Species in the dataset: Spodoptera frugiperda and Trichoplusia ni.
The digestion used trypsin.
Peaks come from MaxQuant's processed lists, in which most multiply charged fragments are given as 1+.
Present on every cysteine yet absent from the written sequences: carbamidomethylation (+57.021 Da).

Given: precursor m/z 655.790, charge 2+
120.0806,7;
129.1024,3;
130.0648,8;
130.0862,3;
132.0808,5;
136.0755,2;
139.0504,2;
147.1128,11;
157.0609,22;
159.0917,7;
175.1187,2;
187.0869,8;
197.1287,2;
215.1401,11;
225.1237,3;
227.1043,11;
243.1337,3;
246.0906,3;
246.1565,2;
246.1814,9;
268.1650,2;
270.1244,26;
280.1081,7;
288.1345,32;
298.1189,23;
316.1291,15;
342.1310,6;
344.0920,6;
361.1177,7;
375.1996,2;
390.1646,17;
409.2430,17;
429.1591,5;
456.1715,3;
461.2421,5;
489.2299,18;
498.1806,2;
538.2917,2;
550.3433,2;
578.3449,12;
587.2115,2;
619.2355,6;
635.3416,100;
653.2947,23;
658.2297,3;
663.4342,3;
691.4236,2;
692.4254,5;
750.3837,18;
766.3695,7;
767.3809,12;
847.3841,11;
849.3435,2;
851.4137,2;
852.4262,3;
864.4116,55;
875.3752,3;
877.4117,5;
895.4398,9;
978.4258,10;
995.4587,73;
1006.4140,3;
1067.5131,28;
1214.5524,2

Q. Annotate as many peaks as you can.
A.
| m/z | ion |
|---|---|
| 147.11 | y1 |
| 246.18 | y2 |
| 409.24 | y3 |
| 538.29 | y4 |
| 635.34 | y5 |
| 864.41 | y7 |
| 995.46 | y8 |
| 316.13 | b2 |
| 129.10 | y1-H2O |
| 130.09 | y1-NH3 |
| 847.38 | y7-NH3 |
| 978.43 | y8-NH3 |
| 298.12 | b2-H2O |
| 429.16 | b3-H2O |
| 658.23 | b5-H2O |
| 288.13 | a2 |
| 227.10 | internal-PE |
| 246.09 | internal-MN |
| 342.13 | internal-DPE |
| 361.12 | internal-MND |
| 390.16 | internal-PEY |
| 456.17 | internal-NDPE |
| 136.08 | imm(Y) |
| 159.09 | imm(W) |

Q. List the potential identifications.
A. EWMNDPEYVK
P(correct): 99%
Runners-up: none

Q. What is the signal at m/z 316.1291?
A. The ion at m/z 316.1291 is b2, corresponding to the first 2 residues (EW), charge 1+.

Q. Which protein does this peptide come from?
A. Stress-induced-phosphoprotein 1 (LOC113497453, A0A7E5VWU5, Trichoplusia ni), residues 141 to 150.

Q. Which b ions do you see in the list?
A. b2.